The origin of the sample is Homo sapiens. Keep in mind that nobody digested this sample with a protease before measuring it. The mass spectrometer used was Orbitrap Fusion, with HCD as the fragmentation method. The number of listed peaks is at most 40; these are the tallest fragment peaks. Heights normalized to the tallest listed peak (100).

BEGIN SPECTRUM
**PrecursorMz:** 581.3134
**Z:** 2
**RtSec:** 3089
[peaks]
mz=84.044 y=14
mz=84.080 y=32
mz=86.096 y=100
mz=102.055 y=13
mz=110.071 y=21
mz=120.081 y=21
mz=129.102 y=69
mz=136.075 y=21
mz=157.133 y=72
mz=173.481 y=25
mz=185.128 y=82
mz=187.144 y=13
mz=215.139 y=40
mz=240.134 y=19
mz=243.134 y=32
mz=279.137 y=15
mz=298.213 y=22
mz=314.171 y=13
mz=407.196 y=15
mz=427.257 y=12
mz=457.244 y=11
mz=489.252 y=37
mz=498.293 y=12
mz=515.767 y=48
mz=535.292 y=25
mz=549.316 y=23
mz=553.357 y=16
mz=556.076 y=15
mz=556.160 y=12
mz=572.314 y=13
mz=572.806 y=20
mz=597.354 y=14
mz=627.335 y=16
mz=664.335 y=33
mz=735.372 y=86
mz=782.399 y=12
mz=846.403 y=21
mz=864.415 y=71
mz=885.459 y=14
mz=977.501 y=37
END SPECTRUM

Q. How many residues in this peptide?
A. Its length is 10 residues.

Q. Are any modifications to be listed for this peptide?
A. Yes, specifically oxidation on M9.

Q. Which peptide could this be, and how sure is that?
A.
1. ALLEAEKQM[+15.9949]L: 99%

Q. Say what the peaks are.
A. immonium E-H2O at 84.044; immonium K-NH3 at 84.080; immonium L/I at 86.096; immonium E at 102.055; a2+ at 157.133; b2+ at 185.128; y2-CH4SO+ at 215.139; internal LE at 243.134; y2+ at 279.137; b3+ at 298.213; internal LEA at 314.171; y3+ at 407.196; b4+ at 427.257; internal AEKQ at 457.244; y8++ at 489.252; b5+ at 498.293; b9++ at 515.767; y4+ at 535.292; precursor-CH4SO++ at 549.316; precursor-H2O++ at 572.314; precursor-NH3++ at 572.806; b6+ at 627.335; y5+ at 664.335; y6+ at 735.372; y7-H2O+ at 846.403; y7+ at 864.415; y8+ at 977.501